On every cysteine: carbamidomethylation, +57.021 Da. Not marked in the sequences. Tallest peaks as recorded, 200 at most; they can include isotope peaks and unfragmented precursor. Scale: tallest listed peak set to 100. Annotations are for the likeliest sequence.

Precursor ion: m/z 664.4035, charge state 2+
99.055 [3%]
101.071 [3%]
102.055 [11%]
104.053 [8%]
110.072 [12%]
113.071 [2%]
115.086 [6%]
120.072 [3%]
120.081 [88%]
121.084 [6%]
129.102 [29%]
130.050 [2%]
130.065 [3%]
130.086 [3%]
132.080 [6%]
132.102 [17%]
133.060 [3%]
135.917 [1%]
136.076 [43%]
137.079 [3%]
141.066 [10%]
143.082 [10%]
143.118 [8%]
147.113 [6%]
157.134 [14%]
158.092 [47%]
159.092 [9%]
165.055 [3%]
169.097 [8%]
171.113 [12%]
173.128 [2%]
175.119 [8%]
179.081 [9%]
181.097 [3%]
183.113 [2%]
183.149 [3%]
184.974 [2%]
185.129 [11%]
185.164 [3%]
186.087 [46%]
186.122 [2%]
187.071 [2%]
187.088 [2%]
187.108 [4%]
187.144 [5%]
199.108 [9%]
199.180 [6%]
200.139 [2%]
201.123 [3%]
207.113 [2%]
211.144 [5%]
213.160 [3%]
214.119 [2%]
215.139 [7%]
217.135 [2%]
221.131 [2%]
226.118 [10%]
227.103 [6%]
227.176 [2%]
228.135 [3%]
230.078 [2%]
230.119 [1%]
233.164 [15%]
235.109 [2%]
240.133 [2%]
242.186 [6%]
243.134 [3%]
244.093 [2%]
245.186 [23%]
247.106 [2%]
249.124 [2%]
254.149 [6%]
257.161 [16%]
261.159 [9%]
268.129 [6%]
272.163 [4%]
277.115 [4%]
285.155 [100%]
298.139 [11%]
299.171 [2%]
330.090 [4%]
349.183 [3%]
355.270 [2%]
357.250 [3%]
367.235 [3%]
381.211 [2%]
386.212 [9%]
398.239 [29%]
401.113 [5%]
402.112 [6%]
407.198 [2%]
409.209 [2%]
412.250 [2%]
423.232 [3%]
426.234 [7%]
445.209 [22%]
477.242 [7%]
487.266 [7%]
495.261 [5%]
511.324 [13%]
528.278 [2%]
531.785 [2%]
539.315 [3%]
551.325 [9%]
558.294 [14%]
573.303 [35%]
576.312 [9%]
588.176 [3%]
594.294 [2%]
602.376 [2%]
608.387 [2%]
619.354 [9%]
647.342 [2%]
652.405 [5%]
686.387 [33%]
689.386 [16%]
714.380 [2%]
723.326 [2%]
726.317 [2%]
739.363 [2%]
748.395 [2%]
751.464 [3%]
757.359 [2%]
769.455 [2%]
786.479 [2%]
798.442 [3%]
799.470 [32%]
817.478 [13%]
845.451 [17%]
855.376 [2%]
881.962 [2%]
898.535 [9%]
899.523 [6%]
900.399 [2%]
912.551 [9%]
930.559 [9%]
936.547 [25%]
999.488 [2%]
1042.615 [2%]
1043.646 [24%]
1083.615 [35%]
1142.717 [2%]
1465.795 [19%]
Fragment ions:
| m/z | ion |
|---|---|
| 285.155 | b3 |
| 120.081 | immonium F |
| 158.092 | a2 |
| 186.087 | b2 |
| 1083.615 | b10 |
| 799.470 | y7-H2O |
| 398.239 | b4 |
| 936.547 | b9 |
| 1043.646 | y9 |
| 245.186 | y2 |
| 445.209 | int(PAEF) |
| 132.102 | y1 |
| 689.386 | y6 |
| 257.161 | a3 |
| 233.164 | int(FI-CO) |
| 558.294 | int(PAEFI) |
| 817.478 | y7 |
| 511.324 | b5 |
| 171.113 | int(AV) |
| 102.055 | immonium E |
| 298.139 | int(PAE) |
| 930.559 | y8 |
| 912.551 | y8-H2O |
| 261.159 | int(FI) |
| 169.097 | int(PA) |
| 143.118 | int(AV-CO) |
| 426.234 | int(KPAE) |
| 242.186 | int(LK) |
| 268.129 | b3-NH3 |
| 121.084 | immonium F isotope |
| 185.164 | int(VI-CO) |
| 213.160 | int(VI) |
| 355.270 | int(ILK) |
| 381.211 | b4-NH3 |
| 227.176 | y2-H2O |
| 1142.717 | y10 |
| 187.088 | b2 isotope |
Candidate peptides: {"NAVILKPAEFII": 0.99}
Molecular formula: C64H106N14O16
Error: +1.0 ppm
Explained intensity: 54%
Protein match: Calponin-homology (CH) domain-containing protein (NEMVEDRAFT_v1g240553, A7RTE6)
Measured neutral mass: 1326.792 Da
Cleavage: one end was not made by the enzyme
Residues the ladder does not order: N1-A2, P7-E9

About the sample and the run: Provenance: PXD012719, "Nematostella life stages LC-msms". The sample is from Nematostella vectensis. Proteolytic enzyme: trypsin. Instrument used: Q Exactive. Peaks come from MaxQuant's processed lists, in which most multiply charged fragments are given as 1+.